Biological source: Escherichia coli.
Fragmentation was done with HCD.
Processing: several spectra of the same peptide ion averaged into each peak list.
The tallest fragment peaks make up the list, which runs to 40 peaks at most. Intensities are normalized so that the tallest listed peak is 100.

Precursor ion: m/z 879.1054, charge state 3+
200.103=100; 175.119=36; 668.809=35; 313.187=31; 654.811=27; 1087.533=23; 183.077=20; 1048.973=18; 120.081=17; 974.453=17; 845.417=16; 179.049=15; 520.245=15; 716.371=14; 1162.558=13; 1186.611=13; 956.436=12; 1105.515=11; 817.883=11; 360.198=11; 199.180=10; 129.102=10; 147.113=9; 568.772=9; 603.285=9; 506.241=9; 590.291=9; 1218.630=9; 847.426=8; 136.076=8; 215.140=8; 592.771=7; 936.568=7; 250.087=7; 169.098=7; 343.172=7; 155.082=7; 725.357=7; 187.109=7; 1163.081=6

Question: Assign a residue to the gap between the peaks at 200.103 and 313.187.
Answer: The spacing comes out at 113.084. That corresponds to leucine or isoleucine (L/I), residue mass 113.084.

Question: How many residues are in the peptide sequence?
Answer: The peptide has 23 residues.

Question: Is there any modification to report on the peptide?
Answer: Yes (a potassium ion in place of a proton on E7).

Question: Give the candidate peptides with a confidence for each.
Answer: AQILLGEFEPAEIVLEELNENAR plus a potassium ion in place of a proton (+37.956 Da), site not determined, firm

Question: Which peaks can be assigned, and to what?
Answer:
200.103: b2
175.119: y1
313.187: b3
1087.533: y9
183.077: b2-NH3
1048.973: y18(2+)
120.081: immonium F
974.453: y8
845.417: y7
716.371: y6
1186.611: y10
956.436: y8-H2O
1105.515: y19(2+)
360.198: y3
603.285: y5
169.098: internal PA
343.172: y3-NH3

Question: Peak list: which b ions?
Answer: b2 and b3.

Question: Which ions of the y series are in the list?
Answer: y1, y3, y5, y6, y7, y8, y9, y10, y18 and y19.